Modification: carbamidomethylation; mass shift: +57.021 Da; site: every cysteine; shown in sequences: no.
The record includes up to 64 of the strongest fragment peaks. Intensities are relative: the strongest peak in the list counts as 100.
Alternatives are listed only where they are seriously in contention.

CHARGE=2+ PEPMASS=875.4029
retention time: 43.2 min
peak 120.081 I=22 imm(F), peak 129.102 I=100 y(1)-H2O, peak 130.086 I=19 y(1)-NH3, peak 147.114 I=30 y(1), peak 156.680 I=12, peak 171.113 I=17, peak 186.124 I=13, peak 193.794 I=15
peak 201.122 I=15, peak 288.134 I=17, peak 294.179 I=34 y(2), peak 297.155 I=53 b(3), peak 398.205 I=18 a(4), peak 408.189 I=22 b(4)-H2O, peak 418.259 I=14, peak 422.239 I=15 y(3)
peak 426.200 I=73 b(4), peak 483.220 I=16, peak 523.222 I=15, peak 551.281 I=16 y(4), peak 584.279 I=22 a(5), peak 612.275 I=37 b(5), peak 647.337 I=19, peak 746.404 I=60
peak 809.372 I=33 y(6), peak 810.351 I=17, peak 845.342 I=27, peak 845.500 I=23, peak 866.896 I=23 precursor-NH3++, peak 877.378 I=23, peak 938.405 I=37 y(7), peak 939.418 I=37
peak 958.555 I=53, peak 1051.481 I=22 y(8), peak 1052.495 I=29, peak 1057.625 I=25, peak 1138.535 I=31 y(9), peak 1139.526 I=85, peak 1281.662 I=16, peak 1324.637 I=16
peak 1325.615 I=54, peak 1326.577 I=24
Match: [-17.0265]-QGKEWSLEEEEQFK
Probability correct: 0.99
Modified residues: cyclisation to pyroglutamate on the N-terminus | Bond coverage: 10 of 13 | From protein: Propionyl CoA carboxylase beta subunit (lpg1827, Q5ZUH1) | Position in protein: 465-478 | Organism: Legionella pneumophila

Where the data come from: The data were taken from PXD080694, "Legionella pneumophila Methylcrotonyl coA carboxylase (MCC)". Organisms in this study: Legionella pneumophila subsp. pneumophila and Legionella pneumophila subsp. pneumophila str. Philadelphia 1. Experimental condition: strain: Philadelphia 1 (ATCC 33152); extract: StrepXT affinity purification, SDS-PAGE gel band. Proteins were cut into peptides with trypsin. Acquisition instrument: Orbitrap Exploris 240.